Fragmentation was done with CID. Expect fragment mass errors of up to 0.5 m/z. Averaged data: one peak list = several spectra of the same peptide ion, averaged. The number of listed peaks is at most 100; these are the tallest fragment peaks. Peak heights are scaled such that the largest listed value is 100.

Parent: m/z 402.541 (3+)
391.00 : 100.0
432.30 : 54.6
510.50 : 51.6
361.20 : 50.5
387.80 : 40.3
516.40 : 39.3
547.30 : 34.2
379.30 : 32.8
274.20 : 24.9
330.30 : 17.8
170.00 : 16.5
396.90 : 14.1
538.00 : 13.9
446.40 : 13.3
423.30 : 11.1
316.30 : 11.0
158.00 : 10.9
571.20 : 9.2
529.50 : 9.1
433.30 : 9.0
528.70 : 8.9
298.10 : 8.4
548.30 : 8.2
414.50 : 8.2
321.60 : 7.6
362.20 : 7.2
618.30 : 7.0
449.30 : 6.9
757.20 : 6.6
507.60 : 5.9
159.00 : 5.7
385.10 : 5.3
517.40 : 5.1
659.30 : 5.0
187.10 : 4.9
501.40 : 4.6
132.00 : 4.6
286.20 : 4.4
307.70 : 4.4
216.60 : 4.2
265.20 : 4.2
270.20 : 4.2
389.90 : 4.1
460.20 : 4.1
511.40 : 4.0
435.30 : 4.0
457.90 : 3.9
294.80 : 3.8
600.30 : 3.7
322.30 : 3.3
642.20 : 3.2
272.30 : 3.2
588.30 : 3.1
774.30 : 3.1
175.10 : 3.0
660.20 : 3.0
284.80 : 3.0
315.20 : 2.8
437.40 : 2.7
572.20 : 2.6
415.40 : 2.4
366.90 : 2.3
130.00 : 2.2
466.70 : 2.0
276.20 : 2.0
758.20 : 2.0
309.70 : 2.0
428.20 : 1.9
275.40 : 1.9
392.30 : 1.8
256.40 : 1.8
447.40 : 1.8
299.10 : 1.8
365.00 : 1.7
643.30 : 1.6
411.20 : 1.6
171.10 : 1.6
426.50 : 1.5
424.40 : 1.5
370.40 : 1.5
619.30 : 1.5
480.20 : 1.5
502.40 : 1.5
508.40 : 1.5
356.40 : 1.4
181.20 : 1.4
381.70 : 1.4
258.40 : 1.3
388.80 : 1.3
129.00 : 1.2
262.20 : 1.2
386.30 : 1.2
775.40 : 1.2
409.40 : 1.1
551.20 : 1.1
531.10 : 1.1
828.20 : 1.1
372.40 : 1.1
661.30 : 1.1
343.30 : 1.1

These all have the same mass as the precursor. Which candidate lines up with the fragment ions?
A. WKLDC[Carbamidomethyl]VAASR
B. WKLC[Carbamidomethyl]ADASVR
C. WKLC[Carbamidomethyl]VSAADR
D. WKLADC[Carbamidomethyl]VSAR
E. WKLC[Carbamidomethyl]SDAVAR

Best fit: B
How many b and y ions match? 12 for A, 24 for B, 19 for C, 14 for D and 13 for E.

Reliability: near certain, 99%
Fragment ions:
175.10: y1
274.20: y2
361.20: y3
432.30: y4
547.30: y5
618.30: y6
389.90: y7(2+)
446.40: y8(2+)
510.50: y9(2+)
315.20: b2
588.30: b4
659.30: b5
330.30: b5(2+)
774.30: b6
387.80: b6(2+)
423.30: b7(2+)
466.70: b8(2+)
516.40: b9(2+)
298.10: b2-NH3
571.20: b4-NH3
158.00: b2(2+) or y1-NH3
396.90: precursor-H2O(3+)
362.20: y3 isotope
433.30: y4 isotope
548.30: y5 isotope
572.20: b4-NH3 isotope
619.30: y6 isotope
775.40: b6 isotope